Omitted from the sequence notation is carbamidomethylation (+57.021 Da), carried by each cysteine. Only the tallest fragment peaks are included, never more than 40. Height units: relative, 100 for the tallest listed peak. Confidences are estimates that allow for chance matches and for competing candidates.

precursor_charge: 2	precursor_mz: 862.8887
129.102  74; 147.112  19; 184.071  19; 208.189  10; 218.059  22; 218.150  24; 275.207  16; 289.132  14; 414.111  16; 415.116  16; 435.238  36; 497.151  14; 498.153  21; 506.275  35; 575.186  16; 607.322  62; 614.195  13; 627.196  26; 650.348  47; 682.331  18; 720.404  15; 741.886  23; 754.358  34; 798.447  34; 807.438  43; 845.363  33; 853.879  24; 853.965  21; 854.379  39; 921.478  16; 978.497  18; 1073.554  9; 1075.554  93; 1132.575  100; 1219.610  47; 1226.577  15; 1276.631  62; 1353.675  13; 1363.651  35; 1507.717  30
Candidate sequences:
1. GCGSSGSGPGNSITACKK	99%
Formula: C66H113N23O27S2 | Calculated mass: 1723.7618 Da | Precursor error: +0.6 ppm | Share of listed intensity explained: 71% | Residues whose order the peaks leave open: G1-C2, G3-S4
Peak identities:
129.102  74 [y1-H2O]; 147.112  19 [y1]; 184.071  19 [?]; 208.189  10 [?]; 218.059  22 [b2]; 218.150  24 [?]; 275.207  16 [y2]; 289.132  14 [CK internal]; 414.111  16 [?]; 415.116  16 [?]; 435.238  36 [y3]; 497.151  14 [?]; 498.153  21 [?]; 506.275  35 [y4]; 575.186  16 [b7-H2O]; 607.322  62 [y5]; 614.195  13 [?]; 627.196  26 [?]; 650.348  47 [?]; 682.331  18 [y14 2+]; 720.404  15 [y6]; 741.886  23 [?]; 754.358  34 [y16 2+]; 798.447  34 [?]; 807.438  43 [y7]; 845.363  33 [?]; 853.879  24 [precursor-H2O 2+]; 853.965  21 [?]; 854.379  39 [precursor-NH3 2+]; 921.478  16 [y8]; 978.497  18 [y9]; 1073.554  9 [?]; 1075.554  93 [y10]; 1132.575  100 [y11]; 1219.610  47 [y12]; 1226.577  15 [?]; 1276.631  62 [y13]; 1353.675  13 [?]; 1363.651  35 [y14]; 1507.717  30 [y16]

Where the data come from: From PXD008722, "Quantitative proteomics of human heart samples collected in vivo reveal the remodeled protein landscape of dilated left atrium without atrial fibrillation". The sample analysed here came from Homo sapiens. Experimental condition: material: right atrium biopsy; clinical group: mitral valve regurgitation; fraction: 6. The proteins were cleaved with trypsin. Acquisition details: instrument Q Exactive, fragmentation HCD.